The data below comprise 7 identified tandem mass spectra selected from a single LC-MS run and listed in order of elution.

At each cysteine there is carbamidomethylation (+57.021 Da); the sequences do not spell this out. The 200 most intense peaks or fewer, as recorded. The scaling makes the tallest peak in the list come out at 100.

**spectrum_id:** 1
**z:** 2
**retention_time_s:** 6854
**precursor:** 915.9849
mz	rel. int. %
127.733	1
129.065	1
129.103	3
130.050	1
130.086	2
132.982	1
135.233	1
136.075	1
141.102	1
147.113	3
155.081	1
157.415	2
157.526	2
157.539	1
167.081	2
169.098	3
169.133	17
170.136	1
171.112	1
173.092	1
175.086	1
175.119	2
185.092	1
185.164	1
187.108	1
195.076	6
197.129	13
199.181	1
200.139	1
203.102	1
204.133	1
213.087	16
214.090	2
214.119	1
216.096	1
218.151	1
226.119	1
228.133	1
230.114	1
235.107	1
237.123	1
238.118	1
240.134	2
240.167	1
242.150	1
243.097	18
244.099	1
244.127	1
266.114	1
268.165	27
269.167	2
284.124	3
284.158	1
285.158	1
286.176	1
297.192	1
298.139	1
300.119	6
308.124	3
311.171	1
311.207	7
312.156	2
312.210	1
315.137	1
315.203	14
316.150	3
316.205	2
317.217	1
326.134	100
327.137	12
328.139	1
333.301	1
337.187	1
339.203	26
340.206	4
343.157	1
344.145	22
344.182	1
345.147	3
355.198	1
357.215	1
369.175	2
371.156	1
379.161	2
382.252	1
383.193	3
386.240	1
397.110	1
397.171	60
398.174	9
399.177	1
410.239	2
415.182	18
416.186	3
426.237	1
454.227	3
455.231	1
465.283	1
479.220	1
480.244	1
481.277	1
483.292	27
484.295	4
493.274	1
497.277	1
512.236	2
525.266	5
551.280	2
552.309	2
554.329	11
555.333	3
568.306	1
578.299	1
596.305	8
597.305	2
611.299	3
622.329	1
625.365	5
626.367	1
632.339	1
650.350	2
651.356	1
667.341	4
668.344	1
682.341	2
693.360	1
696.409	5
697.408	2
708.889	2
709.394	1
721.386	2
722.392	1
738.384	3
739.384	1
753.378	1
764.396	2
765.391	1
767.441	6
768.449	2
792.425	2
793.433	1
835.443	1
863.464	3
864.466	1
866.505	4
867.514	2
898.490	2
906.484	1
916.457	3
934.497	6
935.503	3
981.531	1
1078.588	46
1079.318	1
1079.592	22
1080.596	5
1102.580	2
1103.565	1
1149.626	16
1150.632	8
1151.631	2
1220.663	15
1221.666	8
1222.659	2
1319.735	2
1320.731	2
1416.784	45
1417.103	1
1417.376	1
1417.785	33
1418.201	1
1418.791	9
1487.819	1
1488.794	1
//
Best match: (+42.01)-AETAPVAAPDVAAAAPAPAK (confidence 99%)
Elemental formula: C81H131N21O27
Monoisotopic mass: 1829.9523 Da
Annotated peaks: 129.103 y1-H2O, 130.086 y1-NH3, 141.102 int(AP-CO), 147.113 y1, 155.081 int(TA-H2O), 169.098 int(AP), 169.133 int(PV-CO), 170.136 int(PV-CO) isotope, 171.112 int(VA), 173.092 int(TA), 185.092 int(PD-CO), 197.129 int(PV), 200.139 y2-H2O, 213.087 int(PD), 214.090 int(PD) isotope, 214.119 int(AAA), 218.151 y2, 240.134 int(AAP), 242.150 int(VAA), 243.097 b2, 244.099 b2 isotope, 268.165 int(APV), 269.167 int(APV) isotope, 284.124 int(APD), 285.158 int(AAAA), 297.192 y3-H2O, 311.171 int(AAAP), 312.156 int(PDV), 315.203 y3, 316.150 a3, 316.205 y3 isotope, 326.134 b3-H2O, 327.137 b3-H2O isotope, 328.139 b3-H2O 2nd isotope, 337.187 int(APAP), 339.203 int(APVA), 340.206 int(APVA) isotope, 344.145 b3, 345.147 b3 isotope, 383.193 int(APDV), 386.240 y4, 397.171 b4-H2O, 398.174 b4-H2O isotope, 399.177 b4-H2O 2nd isotope, 415.182 b4, 416.186 b4 isotope, 454.227 int(PDVAA), 455.231 int(PDVAA) isotope, 483.292 y5, 484.295 y5 isotope, 512.236 b5, 525.266 int(PDVAAA), 551.280 int(PVAAPD), 554.329 y6, 555.333 y6 isotope, 611.299 b6, 625.365 y7, 626.367 y7 isotope, 682.341 b7, 696.409 y8, 697.408 y8 isotope, 708.889 y16²⁺, 709.394 y16²⁺ isotope, 753.378 b8, 767.441 y9, 768.449 y9 isotope, 866.505 y10, 867.514 y10 isotope, 981.531 y11, 1078.588 y12, 1079.592 y12 isotope, 1080.596 y12 2nd isotope, 1149.626 y13, 1150.632 y13 isotope, 1151.631 y13 2nd isotope, 1220.663 y14, 1221.666 y14 isotope, 1222.659 y14 2nd isotope, 1319.735 y15, 1320.731 y15 isotope, 1416.784 y16, 1417.785 y16 isotope, 1418.791 y16 2nd isotope, 1487.819 y17

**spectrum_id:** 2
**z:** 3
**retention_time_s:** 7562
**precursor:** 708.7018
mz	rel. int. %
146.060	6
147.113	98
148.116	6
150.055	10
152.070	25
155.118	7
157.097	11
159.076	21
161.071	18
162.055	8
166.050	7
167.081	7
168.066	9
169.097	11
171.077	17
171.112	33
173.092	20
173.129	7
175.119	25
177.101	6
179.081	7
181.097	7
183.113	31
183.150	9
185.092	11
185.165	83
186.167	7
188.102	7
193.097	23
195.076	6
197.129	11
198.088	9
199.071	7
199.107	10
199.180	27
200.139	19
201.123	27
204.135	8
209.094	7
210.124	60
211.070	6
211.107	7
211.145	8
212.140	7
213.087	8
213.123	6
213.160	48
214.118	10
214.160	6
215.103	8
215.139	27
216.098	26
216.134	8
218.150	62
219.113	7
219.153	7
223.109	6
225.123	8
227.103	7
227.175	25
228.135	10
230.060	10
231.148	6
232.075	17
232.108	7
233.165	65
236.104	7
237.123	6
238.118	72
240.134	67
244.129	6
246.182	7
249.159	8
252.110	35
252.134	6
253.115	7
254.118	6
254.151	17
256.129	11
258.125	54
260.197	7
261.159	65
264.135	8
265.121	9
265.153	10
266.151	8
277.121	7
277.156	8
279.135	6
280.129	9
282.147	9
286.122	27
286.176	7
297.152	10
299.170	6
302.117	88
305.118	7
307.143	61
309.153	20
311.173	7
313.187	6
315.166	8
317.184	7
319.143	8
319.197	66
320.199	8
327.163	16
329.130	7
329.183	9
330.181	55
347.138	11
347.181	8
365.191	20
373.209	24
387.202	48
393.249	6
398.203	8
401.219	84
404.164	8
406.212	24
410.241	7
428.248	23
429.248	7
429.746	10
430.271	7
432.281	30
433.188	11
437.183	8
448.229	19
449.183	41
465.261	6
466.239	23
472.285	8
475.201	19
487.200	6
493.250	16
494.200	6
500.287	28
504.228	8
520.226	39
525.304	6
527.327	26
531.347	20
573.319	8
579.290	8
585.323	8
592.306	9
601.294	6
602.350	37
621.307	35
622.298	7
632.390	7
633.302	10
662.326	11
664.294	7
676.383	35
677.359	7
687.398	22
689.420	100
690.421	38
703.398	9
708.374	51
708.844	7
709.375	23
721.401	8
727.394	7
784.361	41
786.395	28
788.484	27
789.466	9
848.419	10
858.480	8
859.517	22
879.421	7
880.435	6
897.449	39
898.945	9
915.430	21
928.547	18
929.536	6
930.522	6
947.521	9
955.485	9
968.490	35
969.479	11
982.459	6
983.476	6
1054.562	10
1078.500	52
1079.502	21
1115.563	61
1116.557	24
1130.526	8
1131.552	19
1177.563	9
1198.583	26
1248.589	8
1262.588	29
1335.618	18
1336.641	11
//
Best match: HNITPLLSAVYEGHVSCVK (confidence 99%)
Elemental formula: C94H150N26O28S
Monoisotopic mass: 2123.0834 Da
Annotated peaks: 147.113 y1, 148.116 y1 isotope, 238.118 y4-H2O²⁺, 246.182 y2, 252.110 b2, 253.115 b2 isotope, 282.147 b5²⁺, 330.181 b6-NH3²⁺, 347.181 b3-H2O, 365.191 b3, 406.212 y3, 429.746 b8-H2O²⁺, 448.229 b4-H2O, 465.261 b9-H2O²⁺, 466.239 b4, 493.250 y4, 592.306 y5, 676.383 b6, 786.395 y7, 789.466 b7, 858.480 b8-H2O, 915.430 y8, 929.536 b9-H2O, 930.522 b9-NH3, 947.521 b9, 1078.500 y9, 1079.502 y9 isotope, 1177.563 y10, 1248.589 y11, 1335.618 y12

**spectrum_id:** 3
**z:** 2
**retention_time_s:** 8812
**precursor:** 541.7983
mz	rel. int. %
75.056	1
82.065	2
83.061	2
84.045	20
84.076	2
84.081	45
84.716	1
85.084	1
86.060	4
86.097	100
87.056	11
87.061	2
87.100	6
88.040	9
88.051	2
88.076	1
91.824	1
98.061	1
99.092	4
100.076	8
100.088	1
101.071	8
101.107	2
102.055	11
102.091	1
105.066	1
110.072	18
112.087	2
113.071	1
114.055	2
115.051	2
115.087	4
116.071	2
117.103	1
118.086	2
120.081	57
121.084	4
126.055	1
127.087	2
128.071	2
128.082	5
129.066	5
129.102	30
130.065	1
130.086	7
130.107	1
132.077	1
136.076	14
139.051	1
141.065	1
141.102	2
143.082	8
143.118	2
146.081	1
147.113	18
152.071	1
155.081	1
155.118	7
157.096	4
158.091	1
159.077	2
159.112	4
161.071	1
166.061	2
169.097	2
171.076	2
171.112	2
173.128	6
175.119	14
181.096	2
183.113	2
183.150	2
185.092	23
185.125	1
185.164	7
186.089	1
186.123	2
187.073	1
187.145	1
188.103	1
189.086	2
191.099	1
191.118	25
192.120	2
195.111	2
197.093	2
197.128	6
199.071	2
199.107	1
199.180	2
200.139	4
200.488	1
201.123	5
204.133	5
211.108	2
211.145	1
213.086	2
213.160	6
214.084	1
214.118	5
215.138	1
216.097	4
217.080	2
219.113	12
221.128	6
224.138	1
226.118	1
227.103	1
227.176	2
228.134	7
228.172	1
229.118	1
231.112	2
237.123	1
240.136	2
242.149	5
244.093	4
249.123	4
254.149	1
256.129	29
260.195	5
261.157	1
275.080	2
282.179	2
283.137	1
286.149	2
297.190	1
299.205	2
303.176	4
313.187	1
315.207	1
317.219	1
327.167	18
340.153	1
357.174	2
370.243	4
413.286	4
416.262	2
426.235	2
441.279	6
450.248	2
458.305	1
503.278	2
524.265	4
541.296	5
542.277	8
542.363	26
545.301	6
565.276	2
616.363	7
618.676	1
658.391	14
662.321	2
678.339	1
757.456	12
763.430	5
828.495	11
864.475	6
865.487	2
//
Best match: AFTFLNEIK (confidence 99%)
Elemental formula: C52H79N11O14
Monoisotopic mass: 1081.5808 Da
Annotated peaks: 84.045 imm E-H2O, 84.081 imm K-NH3, 85.084 imm K-NH3 isotope, 86.097 imm L/I, 87.056 imm N, 87.100 imm L/I isotope, 101.107 imm K, 102.055 imm E, 120.081 imm F, 121.084 imm F isotope, 129.102 y1-H2O, 130.086 y1-NH3, 130.107 y1-H2O isotope, 147.113 y1, 191.118 a2, 192.120 a2 isotope, 219.113 b2, 260.195 y2, 357.174 int(LNE), 503.278 y4, 616.363 y5, 763.430 y6, 864.475 y7

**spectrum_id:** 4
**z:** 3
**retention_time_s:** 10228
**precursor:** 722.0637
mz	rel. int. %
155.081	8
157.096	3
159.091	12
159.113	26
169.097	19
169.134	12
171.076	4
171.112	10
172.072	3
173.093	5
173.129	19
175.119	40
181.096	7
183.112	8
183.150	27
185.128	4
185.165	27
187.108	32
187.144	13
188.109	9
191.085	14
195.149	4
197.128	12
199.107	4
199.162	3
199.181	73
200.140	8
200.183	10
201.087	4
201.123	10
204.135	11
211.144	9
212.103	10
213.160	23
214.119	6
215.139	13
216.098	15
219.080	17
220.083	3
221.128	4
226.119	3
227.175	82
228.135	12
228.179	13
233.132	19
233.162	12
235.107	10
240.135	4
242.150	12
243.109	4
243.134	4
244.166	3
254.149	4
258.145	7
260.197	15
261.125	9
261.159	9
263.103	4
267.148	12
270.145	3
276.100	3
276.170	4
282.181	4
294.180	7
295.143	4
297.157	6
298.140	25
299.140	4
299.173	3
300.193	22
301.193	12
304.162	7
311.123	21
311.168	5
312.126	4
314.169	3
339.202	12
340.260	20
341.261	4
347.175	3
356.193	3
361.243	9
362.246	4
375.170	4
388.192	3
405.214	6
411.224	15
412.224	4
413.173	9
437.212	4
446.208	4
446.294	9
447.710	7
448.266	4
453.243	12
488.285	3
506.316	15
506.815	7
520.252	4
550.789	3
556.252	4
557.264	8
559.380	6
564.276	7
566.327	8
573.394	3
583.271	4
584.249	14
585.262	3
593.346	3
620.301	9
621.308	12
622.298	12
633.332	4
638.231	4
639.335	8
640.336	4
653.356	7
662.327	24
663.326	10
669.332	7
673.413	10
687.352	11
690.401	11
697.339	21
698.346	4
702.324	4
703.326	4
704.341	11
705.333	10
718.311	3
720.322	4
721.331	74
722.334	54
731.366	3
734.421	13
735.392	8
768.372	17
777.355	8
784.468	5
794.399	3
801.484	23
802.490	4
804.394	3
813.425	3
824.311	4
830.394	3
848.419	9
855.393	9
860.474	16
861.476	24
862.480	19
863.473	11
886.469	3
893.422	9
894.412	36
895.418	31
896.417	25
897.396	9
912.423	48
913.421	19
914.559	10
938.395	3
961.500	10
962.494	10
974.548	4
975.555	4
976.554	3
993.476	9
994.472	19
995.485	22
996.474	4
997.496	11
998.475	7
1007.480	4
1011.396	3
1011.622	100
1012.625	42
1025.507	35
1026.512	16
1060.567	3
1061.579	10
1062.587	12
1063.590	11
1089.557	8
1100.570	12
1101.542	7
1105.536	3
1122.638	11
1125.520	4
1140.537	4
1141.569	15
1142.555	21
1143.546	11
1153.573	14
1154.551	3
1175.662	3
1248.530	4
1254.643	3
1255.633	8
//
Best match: M(+15.99)IADHIASGIQPLQNLSVLK (confidence 99%)
Elemental formula: C95H162N26O29S
Monoisotopic mass: 2163.1722 Da
Annotated peaks: 197.128 b2-CH4SO, 215.139 y4-NH3²⁺, 216.098 int(ASG), 233.132 a2, 240.135 int(SGI-H2O), 258.145 int(SGI), 260.197 y2, 261.125 b2, 282.181 int(LSV-H2O), 299.173 int(GIQ), 300.193 int(LSV), 339.202 int(IQP), 356.193 int(LQN), 437.212 int(IADH), 446.294 y4, 447.710 b9-H2O²⁺, 453.243 int(PLQN), 506.316 y9²⁺, 506.815 y9²⁺ isotope, 520.252 b5-CH4SO, 556.252 a5, 559.380 y5, 566.327 int(PLQNL), 584.249 b5, 633.332 b6-CH4SO, 673.413 y6, 690.401 y13-NH3²⁺, 697.339 b6, 698.346 b6 isotope, 734.421 y14²⁺, 768.372 b7, 784.468 y7-NH3, 794.399 b15-H2O²⁺, 801.484 y7, 802.490 y7 isotope, 855.393 b8, 894.412 b9-H2O, 895.418 b9-H2O isotope, 896.417 b9-H2O 2nd isotope, 912.423 b9, 913.421 b9 isotope, 914.559 y8, 1007.480 b10-H2O, 1011.622 y9, 1012.625 y9 isotope, 1025.507 b10, 1026.512 b10 isotope, 1122.638 y10-NH3, 1153.573 b11

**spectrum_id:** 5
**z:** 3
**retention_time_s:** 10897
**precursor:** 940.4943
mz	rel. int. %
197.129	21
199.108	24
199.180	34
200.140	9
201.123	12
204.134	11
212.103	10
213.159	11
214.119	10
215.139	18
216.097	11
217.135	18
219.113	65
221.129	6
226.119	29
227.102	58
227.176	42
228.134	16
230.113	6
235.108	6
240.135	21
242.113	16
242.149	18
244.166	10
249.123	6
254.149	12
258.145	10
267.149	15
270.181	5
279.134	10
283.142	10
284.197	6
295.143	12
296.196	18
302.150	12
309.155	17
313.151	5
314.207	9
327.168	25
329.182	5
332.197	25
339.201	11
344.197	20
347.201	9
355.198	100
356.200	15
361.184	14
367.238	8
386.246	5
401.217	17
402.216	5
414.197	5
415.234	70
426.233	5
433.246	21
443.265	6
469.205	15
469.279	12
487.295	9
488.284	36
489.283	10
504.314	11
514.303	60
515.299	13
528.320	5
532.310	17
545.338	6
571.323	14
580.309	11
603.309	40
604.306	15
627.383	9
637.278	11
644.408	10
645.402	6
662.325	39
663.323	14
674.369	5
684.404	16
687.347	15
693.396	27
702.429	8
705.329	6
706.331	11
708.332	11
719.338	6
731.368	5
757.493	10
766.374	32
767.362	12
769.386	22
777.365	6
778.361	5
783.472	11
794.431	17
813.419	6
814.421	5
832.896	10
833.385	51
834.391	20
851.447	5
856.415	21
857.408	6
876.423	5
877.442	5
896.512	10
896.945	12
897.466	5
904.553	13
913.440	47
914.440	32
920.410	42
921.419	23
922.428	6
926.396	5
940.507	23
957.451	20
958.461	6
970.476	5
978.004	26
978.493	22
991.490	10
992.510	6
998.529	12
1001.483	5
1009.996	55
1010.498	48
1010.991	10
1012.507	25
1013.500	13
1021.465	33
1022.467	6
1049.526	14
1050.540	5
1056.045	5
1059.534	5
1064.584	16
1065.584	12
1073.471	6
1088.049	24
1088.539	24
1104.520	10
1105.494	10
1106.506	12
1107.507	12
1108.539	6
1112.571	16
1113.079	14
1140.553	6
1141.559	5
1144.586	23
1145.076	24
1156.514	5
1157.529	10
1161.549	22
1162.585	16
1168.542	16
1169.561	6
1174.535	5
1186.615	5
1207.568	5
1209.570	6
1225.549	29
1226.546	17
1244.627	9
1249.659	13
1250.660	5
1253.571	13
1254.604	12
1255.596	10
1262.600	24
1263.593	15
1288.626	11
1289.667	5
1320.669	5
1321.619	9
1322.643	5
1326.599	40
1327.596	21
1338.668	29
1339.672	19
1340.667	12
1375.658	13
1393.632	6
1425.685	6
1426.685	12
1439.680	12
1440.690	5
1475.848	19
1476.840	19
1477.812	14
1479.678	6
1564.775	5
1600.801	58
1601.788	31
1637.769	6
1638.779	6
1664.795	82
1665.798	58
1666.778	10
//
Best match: AFLTVLGVPEKPQITGFTSPVM(+15.99)EGER (confidence 99%)
Elemental formula: C127H203N31O39S
Monoisotopic mass: 2818.4575 Da
Annotated peaks: 219.113 b2, 254.149 int(GVP), 270.181 int(VLG), 296.196 int(LTV-H2O), 314.207 int(LTV), 332.197 b3, 339.201 int(PQI), 355.198 int(PEK), 356.200 int(PEK) isotope, 361.184 y3, 415.234 b4-H2O, 433.246 b4, 504.314 a5, 514.303 b5-H2O, 532.310 b5, 580.309 int(PEKPQ), 627.383 b6-H2O, 645.402 b6, 684.404 b7-H2O, 693.396 int(PEKPQI), 702.429 b7, 769.386 y7-CH4SO, 783.472 b8-H2O, 832.896 y15²⁺, 833.385 y7, 834.391 y7 isotope, 856.415 y8-CH4SO, 896.945 y16²⁺, 920.410 y8, 921.419 y8 isotope, 922.428 y8 2nd isotope, 978.004 y18-CH4SO²⁺, 1001.483 y18-NH3²⁺, 1009.996 y18²⁺, 1010.498 y18²⁺ isotope, 1010.991 y18²⁺ 2nd isotope, 1021.465 y9, 1022.467 y9 isotope, 1056.045 y20-CH4SO²⁺, 1059.534 y19²⁺, 1088.049 y20²⁺, 1144.586 y21²⁺, 1161.549 y11-CH4SO, 1168.542 y10, 1225.549 y11, 1226.546 y11 isotope, 1244.627 y23²⁺, 1249.659 b24-H2O²⁺, 1262.600 y12-CH4SO, 1263.593 y12-CH4SO isotope, 1326.599 y12, 1327.596 y12 isotope, 1439.680 y13, 1440.690 y13 isotope, 1475.848 b14-H2O, 1476.840 b14-H2O isotope, 1600.801 y15-CH4SO, 1664.795 y15, 1665.798 y15 isotope

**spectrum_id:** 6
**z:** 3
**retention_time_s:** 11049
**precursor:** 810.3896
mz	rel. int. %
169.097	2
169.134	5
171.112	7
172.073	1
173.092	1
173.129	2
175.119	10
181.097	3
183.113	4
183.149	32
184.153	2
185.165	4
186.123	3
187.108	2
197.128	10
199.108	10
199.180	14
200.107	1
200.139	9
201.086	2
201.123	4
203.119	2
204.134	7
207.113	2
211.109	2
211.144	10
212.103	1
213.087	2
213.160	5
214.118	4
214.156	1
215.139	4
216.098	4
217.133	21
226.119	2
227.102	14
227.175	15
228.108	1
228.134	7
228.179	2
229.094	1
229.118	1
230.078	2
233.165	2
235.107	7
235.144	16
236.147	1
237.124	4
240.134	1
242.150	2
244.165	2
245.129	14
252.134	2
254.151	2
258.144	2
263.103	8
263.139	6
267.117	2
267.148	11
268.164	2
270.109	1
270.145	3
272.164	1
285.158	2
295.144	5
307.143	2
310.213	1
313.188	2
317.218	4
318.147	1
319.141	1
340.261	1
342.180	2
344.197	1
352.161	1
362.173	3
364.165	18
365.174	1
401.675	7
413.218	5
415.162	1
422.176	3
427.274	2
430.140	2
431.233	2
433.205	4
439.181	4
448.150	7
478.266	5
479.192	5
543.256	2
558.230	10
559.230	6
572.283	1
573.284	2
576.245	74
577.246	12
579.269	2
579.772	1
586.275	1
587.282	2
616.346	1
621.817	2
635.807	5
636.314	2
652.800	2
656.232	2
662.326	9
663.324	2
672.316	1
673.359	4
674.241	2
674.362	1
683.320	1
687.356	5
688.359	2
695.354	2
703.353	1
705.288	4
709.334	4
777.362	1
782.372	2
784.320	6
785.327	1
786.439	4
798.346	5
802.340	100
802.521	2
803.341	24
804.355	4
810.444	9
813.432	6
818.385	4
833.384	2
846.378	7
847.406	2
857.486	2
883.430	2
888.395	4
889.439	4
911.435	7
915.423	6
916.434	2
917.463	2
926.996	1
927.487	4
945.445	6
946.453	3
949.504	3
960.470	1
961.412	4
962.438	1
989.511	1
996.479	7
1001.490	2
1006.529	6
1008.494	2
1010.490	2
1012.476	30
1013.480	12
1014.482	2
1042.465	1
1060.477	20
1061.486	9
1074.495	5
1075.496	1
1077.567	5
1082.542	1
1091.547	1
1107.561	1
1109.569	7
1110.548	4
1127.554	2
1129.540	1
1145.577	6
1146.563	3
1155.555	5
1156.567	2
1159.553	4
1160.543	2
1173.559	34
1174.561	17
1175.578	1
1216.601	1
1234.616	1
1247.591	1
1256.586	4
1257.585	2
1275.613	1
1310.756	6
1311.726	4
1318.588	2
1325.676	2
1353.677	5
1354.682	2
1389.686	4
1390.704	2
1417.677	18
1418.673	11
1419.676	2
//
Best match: VYGEM(+15.99)LHVDIPFPIPEPDGCK (confidence 98%)
Elemental formula: C110H165N25O33S2
Monoisotopic mass: 2428.1443 Da
Annotated peaks: 183.149 int(IP-CO), 184.153 int(IP-CO) isotope, 199.108 int(PE-CO), 201.123 int(DI-CO), 211.144 int(IP), 213.087 int(PD), 227.102 int(PE), 228.108 int(PE) isotope, 229.118 int(DI), 235.144 a2, 236.147 a2 isotope, 245.129 b2-H2O, 263.139 b2, 270.109 int(PDG), 307.143 y2, 342.180 int(PFP), 352.161 int(HVD), 364.165 y3, 401.675 y7²⁺, 430.140 int(PDGC), 439.181 int(PEPD), 479.192 y4, 558.230 y5-H2O, 559.230 y5-H2O isotope, 576.245 y5, 577.246 y5 isotope, 587.282 b10²⁺, 635.807 b11²⁺, 636.314 b11²⁺ isotope, 656.232 int(PEPDGC), 705.288 y6, 777.362 y20³⁺, 802.340 y7, 803.341 y7 isotope, 818.385 a7, 846.378 b7, 915.423 y8, 916.434 y8 isotope, 917.463 y16²⁺, 945.445 b8, 946.453 b8 isotope, 996.479 b9-CH4SO, 1012.476 y9, 1013.480 y9 isotope, 1014.482 y9 2nd isotope, 1042.465 b9-H2O, 1060.477 b9, 1061.486 b9 isotope, 1109.569 b10-CH4SO, 1155.555 b10-H2O, 1156.567 b10-H2O isotope, 1159.553 y10, 1173.559 b10, 1174.561 b10 isotope, 1256.586 y11, 1257.585 y11 isotope, 1353.677 b12-CH4SO, 1354.682 b12-CH4SO isotope, 1389.686 a12, 1417.677 b12, 1418.673 b12 isotope, 1419.676 b12 2nd isotope

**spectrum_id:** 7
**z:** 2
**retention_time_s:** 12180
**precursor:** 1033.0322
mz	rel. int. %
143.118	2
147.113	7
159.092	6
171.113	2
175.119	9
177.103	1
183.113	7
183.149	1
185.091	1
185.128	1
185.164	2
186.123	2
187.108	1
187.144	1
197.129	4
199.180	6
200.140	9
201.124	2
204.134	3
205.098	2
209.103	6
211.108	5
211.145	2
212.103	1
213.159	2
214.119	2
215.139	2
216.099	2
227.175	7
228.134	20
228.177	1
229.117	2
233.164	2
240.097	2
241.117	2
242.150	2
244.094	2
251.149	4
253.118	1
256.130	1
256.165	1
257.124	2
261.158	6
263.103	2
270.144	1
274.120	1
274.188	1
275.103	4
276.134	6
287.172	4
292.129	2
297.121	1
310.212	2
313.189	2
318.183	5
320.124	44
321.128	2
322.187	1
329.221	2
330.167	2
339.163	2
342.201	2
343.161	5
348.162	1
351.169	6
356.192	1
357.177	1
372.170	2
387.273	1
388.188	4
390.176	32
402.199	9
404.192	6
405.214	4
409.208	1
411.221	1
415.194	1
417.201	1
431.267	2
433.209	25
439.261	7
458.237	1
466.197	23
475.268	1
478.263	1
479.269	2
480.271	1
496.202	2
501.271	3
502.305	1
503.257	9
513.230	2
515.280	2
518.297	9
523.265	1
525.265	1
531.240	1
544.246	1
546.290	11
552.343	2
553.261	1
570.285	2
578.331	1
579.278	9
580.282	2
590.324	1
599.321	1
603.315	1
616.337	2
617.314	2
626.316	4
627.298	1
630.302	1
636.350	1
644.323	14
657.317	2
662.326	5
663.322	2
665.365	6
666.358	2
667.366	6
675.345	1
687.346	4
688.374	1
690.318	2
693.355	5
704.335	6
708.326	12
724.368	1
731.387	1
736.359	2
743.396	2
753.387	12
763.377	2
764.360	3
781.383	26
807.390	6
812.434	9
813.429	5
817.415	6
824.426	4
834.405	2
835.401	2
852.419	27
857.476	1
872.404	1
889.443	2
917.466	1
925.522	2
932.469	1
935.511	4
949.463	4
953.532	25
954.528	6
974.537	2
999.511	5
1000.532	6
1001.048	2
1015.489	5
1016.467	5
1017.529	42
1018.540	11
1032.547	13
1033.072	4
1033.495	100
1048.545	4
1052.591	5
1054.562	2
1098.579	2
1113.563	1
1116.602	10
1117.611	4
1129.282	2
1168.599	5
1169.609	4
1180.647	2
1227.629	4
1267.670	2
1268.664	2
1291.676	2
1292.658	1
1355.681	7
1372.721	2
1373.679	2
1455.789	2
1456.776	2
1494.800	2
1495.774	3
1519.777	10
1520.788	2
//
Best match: DGFLLFQQVPLVEIDGM(+15.99)K (confidence 99%)
Elemental formula: C95H149N21O28S
Monoisotopic mass: 2064.0602 Da
Annotated peaks: 147.113 y1, 287.172 y3-CH4SO, 292.129 a3, 310.212 int(VPL), 318.183 int(GFL), 320.124 b3, 321.128 b3 isotope, 342.201 int(LVE), 351.169 y3, 356.192 int(QQV), 402.199 y4-CH4SO, 404.192 int(FQQ), 405.214 a4, 415.194 b4-H2O, 431.267 int(GFLL), 433.209 b4, 466.197 y4, 502.305 int(LLFQ), 503.257 int(FQQV), 515.280 y5-CH4SO, 518.297 a5, 546.290 b5, 579.278 y5, 580.282 y5 isotope, 644.323 y6-CH4SO, 665.365 a6, 667.366 int(PLVEID), 675.345 b6-H2O, 690.318 y6-H2O, 693.355 b6, 708.326 y6, 743.396 y7-CH4SO, 807.390 y7, 949.463 b8, 953.532 y9-CH4SO, 954.528 y9-CH4SO isotope, 999.511 y9-H2O, 1017.529 y9, 1018.540 y9 isotope, 1048.545 b9, 1052.591 y10-CH4SO, 1098.579 y10-H2O, 1116.602 y10, 1117.611 y10 isotope, 1227.629 y11-NH3, 1355.681 y12-NH3, 1372.721 y12, 1455.789 y13-CH4SO, 1519.777 y13, 1520.788 y13 isotope

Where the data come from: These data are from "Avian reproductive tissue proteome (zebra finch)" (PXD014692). The sample is from Taeniopygia guttata. Gonads dounced in RIPA buffer, 150 µg protein run on NuPAGE gel, 4 molecular-weight fractions per sample, in-gel trypsin digestion, StageTip desalting; EASY-nLC 1200 C18 215-min gradient, Q Exactive HF Top20 DDA, MaxQuant LFQ. Experimental condition: run type: fraction series; extract: RIPA buffer protein extract, SDS-PAGE in-gel tryptic digest. Proteins were subjected to digestion with trypsin. Tandem mass spectra were obtained by HCD.